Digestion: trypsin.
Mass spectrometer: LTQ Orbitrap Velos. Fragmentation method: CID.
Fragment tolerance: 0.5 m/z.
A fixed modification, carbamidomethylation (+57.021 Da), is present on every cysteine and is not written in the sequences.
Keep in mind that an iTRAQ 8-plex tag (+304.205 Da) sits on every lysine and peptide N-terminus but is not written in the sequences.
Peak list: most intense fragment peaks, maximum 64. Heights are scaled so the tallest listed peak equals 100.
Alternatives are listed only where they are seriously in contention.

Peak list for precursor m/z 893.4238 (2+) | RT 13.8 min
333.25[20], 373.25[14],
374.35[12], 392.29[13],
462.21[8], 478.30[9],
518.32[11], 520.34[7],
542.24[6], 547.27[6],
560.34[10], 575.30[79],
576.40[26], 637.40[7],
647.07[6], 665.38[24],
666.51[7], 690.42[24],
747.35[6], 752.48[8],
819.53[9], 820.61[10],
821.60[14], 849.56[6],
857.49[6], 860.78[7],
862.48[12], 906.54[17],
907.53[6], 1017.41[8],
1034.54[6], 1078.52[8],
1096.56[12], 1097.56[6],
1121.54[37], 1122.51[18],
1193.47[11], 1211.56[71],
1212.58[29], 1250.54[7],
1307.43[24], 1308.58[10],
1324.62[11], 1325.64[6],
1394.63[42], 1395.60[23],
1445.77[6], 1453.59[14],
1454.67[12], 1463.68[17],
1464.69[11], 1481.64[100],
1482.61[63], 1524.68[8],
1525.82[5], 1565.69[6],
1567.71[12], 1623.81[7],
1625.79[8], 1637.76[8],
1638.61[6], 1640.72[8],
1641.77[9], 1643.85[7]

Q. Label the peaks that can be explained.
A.
333.25  y3 +ASR
462.21  y4 +E
575.30  y5 +I
690.42  y6 +D
819.53  y7 +E
906.54  y8 +S
1034.54  y9 +Q
1121.54  y10 +S
1250.54  y11 +E
1394.63  y13 +SG
392.29  b1 +S
665.38  b4 +SGE
752.48  b5 +S
1096.56  b8 +QSE
1211.56  b9 +D
1324.62  b10 +I
1453.59  b11 +E
1524.68  b12 +A
1017.41  y9-NH3
518.32  b3-H2O
862.48  b6-H2O
1078.52  b8-H2O
1193.47  b9-H2O
637.40  a4
576.40  y5 M+1
666.51  b4 M+1
907.53  y8 M+1
1097.56  b8 M+1
1122.51  y10 M+1
1212.58  b9 M+1
1325.64  b10 M+1
1395.60  y13 M+1
1454.67  b11 M+1
1525.82  b12 M+1

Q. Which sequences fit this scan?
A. SSGESQSEDIEASR [high]

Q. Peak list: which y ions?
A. y3, y4, y5, y6, y7, y8, y9, y10, y11 and y13.

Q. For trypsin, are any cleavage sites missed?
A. The peptide contains none.